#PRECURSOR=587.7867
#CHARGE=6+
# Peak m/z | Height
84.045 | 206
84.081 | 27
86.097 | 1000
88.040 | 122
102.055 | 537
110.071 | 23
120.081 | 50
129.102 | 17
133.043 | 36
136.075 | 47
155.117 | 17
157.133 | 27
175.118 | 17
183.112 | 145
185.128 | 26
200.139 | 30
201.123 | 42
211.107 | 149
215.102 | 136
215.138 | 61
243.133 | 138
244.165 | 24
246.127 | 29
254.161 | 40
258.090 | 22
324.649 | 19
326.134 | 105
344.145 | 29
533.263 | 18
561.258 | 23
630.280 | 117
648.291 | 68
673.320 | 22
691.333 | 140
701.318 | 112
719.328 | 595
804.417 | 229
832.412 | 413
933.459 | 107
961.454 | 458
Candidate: no confident match
Precursor neutral mass: 3520.677 Da

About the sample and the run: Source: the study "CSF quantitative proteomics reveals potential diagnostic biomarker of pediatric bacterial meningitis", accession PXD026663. Species: Homo sapiens. Conditions of this sample: material: cerebrospinal fluid. Digestion was done with trypsin. Instrument: Q Exactive. The software merged each recognised isotope cluster into one peak at charge 1.